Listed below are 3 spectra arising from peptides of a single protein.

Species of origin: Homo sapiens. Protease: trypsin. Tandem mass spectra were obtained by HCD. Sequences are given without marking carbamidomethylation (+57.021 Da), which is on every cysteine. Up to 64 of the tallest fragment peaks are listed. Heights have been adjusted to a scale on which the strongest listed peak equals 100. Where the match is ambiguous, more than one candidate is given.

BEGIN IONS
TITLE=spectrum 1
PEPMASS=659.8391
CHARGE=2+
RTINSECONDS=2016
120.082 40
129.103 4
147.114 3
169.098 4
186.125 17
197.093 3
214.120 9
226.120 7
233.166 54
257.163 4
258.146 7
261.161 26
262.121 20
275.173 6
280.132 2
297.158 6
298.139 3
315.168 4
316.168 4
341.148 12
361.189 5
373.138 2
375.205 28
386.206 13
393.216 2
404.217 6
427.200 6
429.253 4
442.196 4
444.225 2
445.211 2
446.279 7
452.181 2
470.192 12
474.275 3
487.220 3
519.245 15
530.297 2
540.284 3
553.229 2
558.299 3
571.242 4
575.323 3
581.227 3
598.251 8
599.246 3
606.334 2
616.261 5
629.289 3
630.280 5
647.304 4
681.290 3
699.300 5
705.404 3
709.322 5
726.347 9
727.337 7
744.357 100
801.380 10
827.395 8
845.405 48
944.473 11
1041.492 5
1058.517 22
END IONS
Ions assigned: 147.114 y1; 275.173 y2; 404.217 y3; 519.245 y4; 647.304 y5; 744.357 y6; 845.405 y7; 944.473 y8; 1058.517 y9; 261.161 b2; 375.205 b3; 474.275 b4; 575.323 b5; 129.103 y1-H2O; 257.163 y2-H2O; 258.146 y2-NH3; 386.206 y3-H2O; 629.289 y5-H2O; 630.280 y5-NH3; 726.347 y6-H2O; 727.337 y6-NH3; 827.395 y7-H2O; 1041.492 y9-NH3; 558.299 b5-NH3; 233.166 a2; 446.279 a4; 186.125 int. NV-CO; 214.120 int. NV; 226.120 int. PQ; 262.121 int. FN; 297.158 int. NVT-H2O; 315.168 int. NVT; 341.148 int. PQD; 361.189 int. FNV; 373.138 int. QDE; 442.196 int. TPQD; 470.192 int. PQDE; 598.251 int. PQDEQ; 120.082 imm F
Putative IDs: {"LFNVTPQDEQK": 0.99}

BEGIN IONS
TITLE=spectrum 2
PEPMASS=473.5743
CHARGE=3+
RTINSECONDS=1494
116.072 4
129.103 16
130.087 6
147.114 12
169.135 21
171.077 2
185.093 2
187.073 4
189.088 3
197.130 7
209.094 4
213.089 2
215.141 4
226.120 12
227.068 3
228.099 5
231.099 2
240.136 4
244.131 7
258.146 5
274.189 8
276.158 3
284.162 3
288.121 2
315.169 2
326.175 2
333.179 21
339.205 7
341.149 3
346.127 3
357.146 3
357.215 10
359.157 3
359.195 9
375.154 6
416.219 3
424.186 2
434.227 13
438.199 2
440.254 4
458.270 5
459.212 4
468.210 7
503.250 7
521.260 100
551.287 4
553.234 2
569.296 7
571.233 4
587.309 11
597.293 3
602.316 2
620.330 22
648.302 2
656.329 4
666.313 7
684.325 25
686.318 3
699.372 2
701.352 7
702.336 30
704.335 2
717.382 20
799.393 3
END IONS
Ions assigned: 147.114 y1; 276.158 y2; 333.179 y3; 434.227 y4; 521.260 y5; 620.330 y6; 717.382 y7; 359.195 y7^2+; 244.131 b2; 357.215 b3; 587.309 b5; 702.336 b6; 799.393 b7; 129.103 y1-H2O; 130.087 y1-NH3; 258.146 y2-H2O; 315.169 y3-H2O; 416.219 y4-H2O; 503.250 y5-H2O; 602.316 y6-H2O; 699.372 y7-H2O; 226.120 b2-H2O; 339.205 b3-H2O; 440.254 b4-H2O; 569.296 b5-H2O; 684.325 b6-H2O; 169.135 int. PV-CO; 171.077 int. ST-H2O; 185.093 int. N[+0.9840]P-CO; 187.073 int. GE; 189.088 int. ST; 197.130 int. PV; 213.089 int. N[+0.9840]P; 215.141 int. IT; 231.099 int. TE; 284.162 int. PVS; 288.121 int. TGE; 346.127 int. TEN[+0.9840]; 375.154 int. STGE; 459.212 int. ITEN[+0.9840]
Putative IDs: {"DKITEN[+0.9840]PVSTGEK": 0.99}

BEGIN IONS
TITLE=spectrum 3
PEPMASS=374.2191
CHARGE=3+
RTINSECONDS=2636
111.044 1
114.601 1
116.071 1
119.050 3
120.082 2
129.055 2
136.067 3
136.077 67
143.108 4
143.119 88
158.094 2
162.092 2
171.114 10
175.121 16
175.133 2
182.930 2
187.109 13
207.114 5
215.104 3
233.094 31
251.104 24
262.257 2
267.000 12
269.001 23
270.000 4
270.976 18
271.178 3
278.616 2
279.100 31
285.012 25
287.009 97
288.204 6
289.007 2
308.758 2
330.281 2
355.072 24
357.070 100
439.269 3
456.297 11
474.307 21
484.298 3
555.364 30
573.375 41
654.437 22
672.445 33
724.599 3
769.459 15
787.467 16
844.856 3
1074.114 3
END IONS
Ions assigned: 175.121 y1; 288.204 y2; 474.307 y4; 573.375 y5; 672.445 y6; 787.467 y7; 171.114 b2; 158.094 y1-NH3; 271.178 y2-NH3; 456.297 y4-H2O; 555.364 y5-H2O; 654.437 y6-H2O; 769.459 y7-H2O; 143.119 a2; 187.109 int. VS; 215.104 int. DV; 251.104 int. YD-CO; 279.100 int. YD; 136.077 imm Y
Putative IDs: {"GLYDVVSVLR": 0.99}

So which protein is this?
ICOS ligand (ICOSLG, O75144).

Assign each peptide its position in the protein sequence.
LFNVTPQDEQK (100-110), GLYDVVSVLR (195-204), DKITENPVSTGEK (240-252).

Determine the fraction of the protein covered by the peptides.
Coverage by residue: 34 of 302 (11%).